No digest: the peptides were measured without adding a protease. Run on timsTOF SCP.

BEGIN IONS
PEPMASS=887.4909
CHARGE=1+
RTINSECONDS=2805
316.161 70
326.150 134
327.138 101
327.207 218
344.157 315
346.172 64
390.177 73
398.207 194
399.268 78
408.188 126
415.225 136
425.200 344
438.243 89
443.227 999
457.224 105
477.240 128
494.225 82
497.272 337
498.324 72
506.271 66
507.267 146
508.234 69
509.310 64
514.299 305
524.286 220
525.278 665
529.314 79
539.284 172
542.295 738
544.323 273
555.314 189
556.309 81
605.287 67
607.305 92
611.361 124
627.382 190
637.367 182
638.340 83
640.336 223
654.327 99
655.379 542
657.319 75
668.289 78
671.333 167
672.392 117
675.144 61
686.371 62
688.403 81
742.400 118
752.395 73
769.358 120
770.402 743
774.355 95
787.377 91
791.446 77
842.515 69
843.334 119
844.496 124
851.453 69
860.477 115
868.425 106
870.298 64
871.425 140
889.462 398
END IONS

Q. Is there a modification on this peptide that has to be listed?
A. None to report.

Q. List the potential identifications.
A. SQGAVVLDV 99%

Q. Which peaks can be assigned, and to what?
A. 443.227 (b5), 770.402 (b8), 542.295 (b6), 655.379 (b7), 344.157 (b4), 514.299 (a6), 524.286 (b6-H2O), 327.207 (GAVV internal), 627.382 (a7), 637.367 (b7-H2O), 415.225 (a5), 326.150 (b4-H2O), 742.400 (a8), 672.392 (y7), 752.395 (b8-H2O), 316.161 (a4)